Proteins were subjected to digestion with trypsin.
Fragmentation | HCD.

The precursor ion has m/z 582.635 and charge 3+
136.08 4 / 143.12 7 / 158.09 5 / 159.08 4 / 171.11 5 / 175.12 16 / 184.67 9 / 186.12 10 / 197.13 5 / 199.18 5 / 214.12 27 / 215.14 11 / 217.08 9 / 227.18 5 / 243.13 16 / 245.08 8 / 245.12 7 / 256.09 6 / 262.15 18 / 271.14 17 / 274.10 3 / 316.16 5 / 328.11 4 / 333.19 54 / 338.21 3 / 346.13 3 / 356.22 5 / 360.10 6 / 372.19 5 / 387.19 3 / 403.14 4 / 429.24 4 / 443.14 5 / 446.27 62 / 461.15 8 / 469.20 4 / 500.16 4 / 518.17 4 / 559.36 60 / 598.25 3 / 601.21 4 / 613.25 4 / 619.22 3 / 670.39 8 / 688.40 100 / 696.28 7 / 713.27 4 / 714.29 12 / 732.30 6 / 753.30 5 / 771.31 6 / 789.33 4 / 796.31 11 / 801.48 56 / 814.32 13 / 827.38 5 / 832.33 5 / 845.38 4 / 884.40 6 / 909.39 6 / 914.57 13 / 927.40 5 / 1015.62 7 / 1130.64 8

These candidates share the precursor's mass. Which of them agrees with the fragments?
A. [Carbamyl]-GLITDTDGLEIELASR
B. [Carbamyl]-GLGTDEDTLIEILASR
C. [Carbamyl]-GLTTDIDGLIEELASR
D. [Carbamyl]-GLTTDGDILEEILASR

B

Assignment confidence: 0.99
Ions assigned:
y6	688.40
y4	446.27
y5	559.36
y7	801.48
y3	333.19
b2	214.12
y2	262.15
b3	271.14
internal-IE	243.13
y1	175.12
y8	914.57
b8-H2O	814.32
internal-TL	215.14
a2	186.12
internal-TD	217.08
y6-H2O	670.39
internal-DE	245.08
internal-TDED	461.15
y10	1130.64
y9	1015.62
internal-LG-CO	143.12
y2-NH3	245.12
internal-DED	360.10
internal-GTD-H2O	256.09
y3-NH3	316.16
b9-H2O	927.40
internal-LIE	356.22
y1-NH3	158.09
b8	832.33
internal-LI-CO	199.18
internal-TL-H2O	197.13
internal-LG	171.11
internal-LI	227.18
b4	372.19
y4-NH3	429.24
internal-TDE-H2O	328.11
internal-GTDE	403.14
b5-H2O	469.20
b7-H2O	713.27
internal-GT	159.08
internal-LIE-H2O	338.21
internal-GTD	274.10
internal-TDE	346.13
b6-H2O	598.25
internal-LGTD	387.19